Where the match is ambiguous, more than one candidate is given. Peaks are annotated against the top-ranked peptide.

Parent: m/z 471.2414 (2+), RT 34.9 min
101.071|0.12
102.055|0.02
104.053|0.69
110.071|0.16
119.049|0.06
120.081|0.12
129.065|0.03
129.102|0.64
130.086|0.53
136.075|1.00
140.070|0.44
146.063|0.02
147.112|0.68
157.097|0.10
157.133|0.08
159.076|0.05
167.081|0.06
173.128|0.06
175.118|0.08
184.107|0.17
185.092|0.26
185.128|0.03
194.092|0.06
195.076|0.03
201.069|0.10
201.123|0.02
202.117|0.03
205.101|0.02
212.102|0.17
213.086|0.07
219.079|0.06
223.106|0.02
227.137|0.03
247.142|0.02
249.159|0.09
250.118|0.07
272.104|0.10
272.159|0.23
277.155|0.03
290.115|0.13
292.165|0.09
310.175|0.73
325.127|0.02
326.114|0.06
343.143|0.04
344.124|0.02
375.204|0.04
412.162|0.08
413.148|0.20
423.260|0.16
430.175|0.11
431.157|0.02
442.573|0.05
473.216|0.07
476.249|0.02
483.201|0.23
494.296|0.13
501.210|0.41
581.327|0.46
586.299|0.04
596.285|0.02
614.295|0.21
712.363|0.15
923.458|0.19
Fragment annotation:
| m/z | ion |
|---|---|
| 147.112 | y1 +K |
| 310.175 | y2 +Y |
| 423.260 | y3 +L |
| 494.296 | y4 +A |
| 581.327 | y5 +S |
| 712.363 | y6 +M |
| 129.102 | y1-H2O |
| 130.086 | y1-NH3 |
| 292.165 | y2-H2O |
| 212.102 | b2-H2O |
| 213.086 | b2-NH3 |
| 343.143 | b3-H2O |
| 344.124 | b3-NH3 |
| 430.175 | b4-H2O |
| 431.157 | b4-NH3 |
| 501.210 | b5-H2O |
| 614.295 | b6-H2O |
| 101.071 | a1 |
| 202.117 | a2 |
| 157.133 | int(AL-CO) |
| 159.076 | int(SA) |
| 185.128 | int(AL) |
| 201.069 | int(MS-H2O) |
| 219.079 | int(MS) |
| 249.159 | int(LY-CO) |
| 272.104 | int(MSA-H2O) |
| 272.159 | int(SAL) |
| 277.155 | int(LY) |
| 290.115 | int(MSA) |
| 104.053 | immonium M |
| 136.075 | immonium Y |
Putative peptide: QTMSALYK (99%)
Modifications: none | Formula: C41H68N10O13S | Precursor mass error: -0.6 ppm | Share of listed intensity explained: 72% | Bonds covered: 6 of 7 | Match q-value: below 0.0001 | Observed mass: 940.468 Da | Order taken from the database: Q1-T2

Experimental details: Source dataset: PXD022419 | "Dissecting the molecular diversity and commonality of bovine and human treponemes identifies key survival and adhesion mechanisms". Conditions of this sample: material: cell pellet. The digestion used trypsin. The measurements were made on Q Exactive.